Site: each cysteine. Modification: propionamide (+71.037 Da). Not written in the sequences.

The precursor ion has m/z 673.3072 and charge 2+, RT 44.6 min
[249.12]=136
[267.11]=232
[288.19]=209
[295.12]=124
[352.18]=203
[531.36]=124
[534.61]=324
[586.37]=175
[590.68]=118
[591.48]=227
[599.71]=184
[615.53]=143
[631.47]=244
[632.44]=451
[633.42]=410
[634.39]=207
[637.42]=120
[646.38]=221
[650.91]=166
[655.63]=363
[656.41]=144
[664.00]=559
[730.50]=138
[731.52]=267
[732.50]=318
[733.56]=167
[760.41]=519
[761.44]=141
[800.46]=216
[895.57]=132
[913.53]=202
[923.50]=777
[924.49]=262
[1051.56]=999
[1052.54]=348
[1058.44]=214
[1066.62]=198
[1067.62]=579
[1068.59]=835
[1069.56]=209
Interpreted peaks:
- y9, 1051.56
- y7, 923.50
- precursor-H2O++, 664.00
- y6, 760.41
- y9 iso1, 1052.54
- y7 iso1, 924.49
- a2, 267.11
- y5, 646.38
- b9, 1058.44
- y2, 288.19
- b3, 352.18
- b5, 586.37
- y6 iso1, 761.44
- b2, 295.12
- y4, 531.36
Suggested sequence: FFGAYNDQDLR [probable, 90%]
Formula: C61H84N16O19
Theoretical neutral mass: 1344.6099 Da
Error: -7.4 ppm
Explained intensity: 44%
Cleavages seen: 7 of 10
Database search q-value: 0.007
Residues whose order the peaks leave open: Q8-D9, L10-R11

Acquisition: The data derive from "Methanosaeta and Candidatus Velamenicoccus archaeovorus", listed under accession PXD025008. Sample conditions: run type: fraction series; organism: Methanosaeta and Candidatus Velamenicoccus archaeovorus (enrichment culture); material: cells; medium: methanogenic medium with limonene as carbon source; extract: 10 000 S pellet (10kS cells); fraction: gel slice 02. The enzyme used for digestion was trypsin. Fragment spectra were generated by CID and measured on LTQ Orbitrap Velos. Fragments were measured at unit resolution, so match them within 0.5 m/z.